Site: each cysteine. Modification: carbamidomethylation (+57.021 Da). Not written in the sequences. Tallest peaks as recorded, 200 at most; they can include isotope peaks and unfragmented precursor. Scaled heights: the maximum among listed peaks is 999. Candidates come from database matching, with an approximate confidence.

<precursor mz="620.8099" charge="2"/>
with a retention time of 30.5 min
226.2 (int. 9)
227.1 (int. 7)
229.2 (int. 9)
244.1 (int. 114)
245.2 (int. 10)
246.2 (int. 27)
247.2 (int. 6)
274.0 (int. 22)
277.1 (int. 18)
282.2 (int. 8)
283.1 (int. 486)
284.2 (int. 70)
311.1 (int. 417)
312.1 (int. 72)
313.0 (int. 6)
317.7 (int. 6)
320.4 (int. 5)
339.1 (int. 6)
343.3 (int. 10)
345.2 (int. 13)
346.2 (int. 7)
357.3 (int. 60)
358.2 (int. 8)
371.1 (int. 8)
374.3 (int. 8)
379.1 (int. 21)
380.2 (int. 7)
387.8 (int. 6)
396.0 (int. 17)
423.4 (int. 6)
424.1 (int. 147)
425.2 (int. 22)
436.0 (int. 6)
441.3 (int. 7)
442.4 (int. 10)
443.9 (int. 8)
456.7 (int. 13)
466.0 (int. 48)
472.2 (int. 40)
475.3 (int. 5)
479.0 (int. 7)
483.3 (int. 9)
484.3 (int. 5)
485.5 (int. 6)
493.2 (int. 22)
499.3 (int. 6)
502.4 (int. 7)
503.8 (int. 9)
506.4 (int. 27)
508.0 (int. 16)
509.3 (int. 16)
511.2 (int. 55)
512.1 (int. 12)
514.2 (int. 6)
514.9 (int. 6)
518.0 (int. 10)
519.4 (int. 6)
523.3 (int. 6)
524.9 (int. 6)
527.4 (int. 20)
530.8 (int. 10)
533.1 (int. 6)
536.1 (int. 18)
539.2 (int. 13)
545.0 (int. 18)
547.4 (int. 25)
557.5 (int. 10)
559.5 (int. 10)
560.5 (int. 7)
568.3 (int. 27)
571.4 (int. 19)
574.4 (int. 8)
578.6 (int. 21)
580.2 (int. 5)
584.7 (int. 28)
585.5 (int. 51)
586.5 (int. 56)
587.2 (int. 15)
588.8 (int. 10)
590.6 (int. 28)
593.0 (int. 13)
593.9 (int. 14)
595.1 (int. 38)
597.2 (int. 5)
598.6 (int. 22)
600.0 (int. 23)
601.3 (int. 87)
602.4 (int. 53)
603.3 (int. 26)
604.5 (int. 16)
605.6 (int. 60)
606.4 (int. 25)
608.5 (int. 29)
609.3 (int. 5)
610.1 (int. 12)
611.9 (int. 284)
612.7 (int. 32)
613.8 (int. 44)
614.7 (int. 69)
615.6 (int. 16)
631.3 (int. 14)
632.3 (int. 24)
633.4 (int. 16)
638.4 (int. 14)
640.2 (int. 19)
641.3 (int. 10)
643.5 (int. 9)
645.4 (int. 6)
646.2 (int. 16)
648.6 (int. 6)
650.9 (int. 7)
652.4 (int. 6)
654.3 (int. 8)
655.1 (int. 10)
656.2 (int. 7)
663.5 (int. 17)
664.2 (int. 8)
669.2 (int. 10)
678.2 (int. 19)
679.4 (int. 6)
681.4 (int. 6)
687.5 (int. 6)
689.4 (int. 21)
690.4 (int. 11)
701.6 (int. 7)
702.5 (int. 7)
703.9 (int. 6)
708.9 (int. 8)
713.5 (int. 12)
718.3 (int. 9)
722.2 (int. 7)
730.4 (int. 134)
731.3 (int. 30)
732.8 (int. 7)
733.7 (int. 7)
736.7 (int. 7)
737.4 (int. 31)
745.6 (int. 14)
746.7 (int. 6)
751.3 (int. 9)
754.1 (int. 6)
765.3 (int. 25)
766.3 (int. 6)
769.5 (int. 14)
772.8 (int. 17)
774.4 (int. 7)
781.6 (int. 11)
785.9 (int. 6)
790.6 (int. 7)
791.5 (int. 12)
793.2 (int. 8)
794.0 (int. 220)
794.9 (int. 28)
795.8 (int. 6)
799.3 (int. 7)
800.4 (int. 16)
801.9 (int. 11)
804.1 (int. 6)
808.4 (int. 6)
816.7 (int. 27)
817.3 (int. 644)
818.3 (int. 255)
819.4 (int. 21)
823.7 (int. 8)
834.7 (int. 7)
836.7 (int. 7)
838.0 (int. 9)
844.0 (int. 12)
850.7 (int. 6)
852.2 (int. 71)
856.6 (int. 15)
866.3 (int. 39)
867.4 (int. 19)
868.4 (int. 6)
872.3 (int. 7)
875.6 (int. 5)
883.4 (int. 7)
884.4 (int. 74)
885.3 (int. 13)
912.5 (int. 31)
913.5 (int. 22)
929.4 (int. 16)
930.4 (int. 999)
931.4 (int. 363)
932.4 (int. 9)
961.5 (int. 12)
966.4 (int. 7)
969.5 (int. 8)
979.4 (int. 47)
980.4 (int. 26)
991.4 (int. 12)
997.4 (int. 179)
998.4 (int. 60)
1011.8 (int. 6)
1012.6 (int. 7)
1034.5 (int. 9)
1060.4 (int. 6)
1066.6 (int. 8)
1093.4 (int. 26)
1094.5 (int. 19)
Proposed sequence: FYLSEEDLPK, probability 0.99
PTMs: none; Precursor error: +2.4 ppm; Share of listed intensity explained: 64%; Backbone bonds with an ion: 8 of 9; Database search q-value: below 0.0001; Measured neutral mass: 1239.605 Da; Stretches of unproven order: P9-K10
Explained peaks: 244.1: y2 +PK, 357.3: y3 +L, 472.2: y4 +D, 601.3: y5 +E, 730.4: y6 +E, 817.3: y7 +S, 930.4: y8 +L, 1093.4: y9 +Y, 311.1: b2 +FY, 424.1: b3 +L, 511.2: b4 +S, 884.4: b7 +EED, 997.4: b8 +L, 912.5: y8-H2O, 493.2: b4-H2O, 866.3: b7-H2O, 979.4: b8-H2O, 283.1: a2, 611.9: parent-H2O²⁺, 358.2: y3 iso1, 425.2: b3 iso1, 512.1: b4 iso1, 731.3: y6 iso1, 818.3: y7 iso1, 867.4: b7-H2O iso1, 885.3: b7 iso1, 913.5: y8-H2O iso1, 931.4: y8 iso1, 980.4: b8-H2O iso1, 998.4: b8 iso1

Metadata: Organism of origin: Eubacterium limosum. Experimental condition: strain: ATCC 8486; genome: CP019962.1; material: cells; treatment: gamma-butyrobetaine as growth substrate; dose: 50 mM; medium: defined anaerobic low salt medium. The protein sample was treated with trypsin for digestion. Analysis was carried out on Orbitrap Fusion. Low-resolution MS/MS; allow 0.5 m/z on fragment masses.